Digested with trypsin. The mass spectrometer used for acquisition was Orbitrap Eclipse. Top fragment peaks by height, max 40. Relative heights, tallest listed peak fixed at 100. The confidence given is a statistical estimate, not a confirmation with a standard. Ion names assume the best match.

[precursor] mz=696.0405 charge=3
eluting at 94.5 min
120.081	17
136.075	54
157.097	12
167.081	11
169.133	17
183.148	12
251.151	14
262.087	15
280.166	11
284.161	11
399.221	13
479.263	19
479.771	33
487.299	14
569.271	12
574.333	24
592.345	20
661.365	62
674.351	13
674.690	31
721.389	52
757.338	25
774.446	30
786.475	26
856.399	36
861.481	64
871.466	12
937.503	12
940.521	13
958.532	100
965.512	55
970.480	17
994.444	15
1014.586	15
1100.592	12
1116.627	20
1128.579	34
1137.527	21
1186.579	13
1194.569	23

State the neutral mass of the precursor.
2085.100 Da, obtained as 3 × (m/z − 1.00728).

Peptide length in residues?
18 residues.

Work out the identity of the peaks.
487.299 → y4+
574.333 → y5+
661.365 → y6+
774.446 → y7+
861.481 → y8+
958.532 → y9+
479.771 → y9++
479.263 → b4+
592.345 → b5+
721.389 → b6+
965.512 → b8+
1128.579 → b9+
940.521 → y9-H2O+
251.151 → internal LH
120.081 → Imm-F
136.075 → Imm-Y

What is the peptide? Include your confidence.
LDLHLEPFYPSLSSAQLR (confident)

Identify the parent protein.
WD domain, G-beta repeat-containing protein (TGME49_254500, S8GIK8), residues 9 to 26.

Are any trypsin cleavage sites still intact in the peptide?
Zero missed sites.